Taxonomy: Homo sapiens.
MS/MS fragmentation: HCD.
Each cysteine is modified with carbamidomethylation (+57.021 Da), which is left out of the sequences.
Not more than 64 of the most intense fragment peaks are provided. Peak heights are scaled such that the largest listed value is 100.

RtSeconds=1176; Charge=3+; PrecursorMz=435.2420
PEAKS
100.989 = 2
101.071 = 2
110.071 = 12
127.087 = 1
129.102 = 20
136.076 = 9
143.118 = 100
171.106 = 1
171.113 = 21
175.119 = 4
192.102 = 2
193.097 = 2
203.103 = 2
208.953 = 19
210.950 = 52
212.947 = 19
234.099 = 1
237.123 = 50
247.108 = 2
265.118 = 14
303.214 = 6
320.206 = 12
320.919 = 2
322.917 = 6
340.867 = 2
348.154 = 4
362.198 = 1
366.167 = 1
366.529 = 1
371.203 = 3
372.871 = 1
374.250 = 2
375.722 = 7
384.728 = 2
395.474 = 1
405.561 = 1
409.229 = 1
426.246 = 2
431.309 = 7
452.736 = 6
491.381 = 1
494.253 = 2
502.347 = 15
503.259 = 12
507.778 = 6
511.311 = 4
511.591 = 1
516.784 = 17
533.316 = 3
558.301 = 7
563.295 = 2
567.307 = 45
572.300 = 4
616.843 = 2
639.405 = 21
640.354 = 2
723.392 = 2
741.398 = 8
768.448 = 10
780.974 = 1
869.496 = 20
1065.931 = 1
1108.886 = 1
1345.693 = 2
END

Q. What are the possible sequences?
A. AVTYTEHAKRK
How sure: firm, 99%

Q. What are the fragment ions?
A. 110.071 -> H immonium, 129.102 -> y1-H2O+, 136.076 -> Y immonium, 143.118 -> a2+, 171.113 -> b2+, 237.123 -> int TY-CO, 247.108 -> int TY-H2O, 265.118 -> int TY, 303.214 -> y2+, 320.206 -> y5++, 348.154 -> int TYT-H2O, 366.167 -> int TYT, 375.722 -> y6-H2O++, 384.728 -> y6++, 426.246 -> y7-H2O++, 431.309 -> y3+, 502.347 -> y4+, 507.778 -> y8-H2O++, 516.784 -> y8++, 558.301 -> y9-H2O++, 567.307 -> y9++, 616.843 -> y10++, 639.405 -> y5+, 768.448 -> y6+, 869.496 -> y7+

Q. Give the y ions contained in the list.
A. y2, y3, y4, y5, y6, y7, y8, y9 and y10.

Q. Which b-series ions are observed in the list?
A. b2.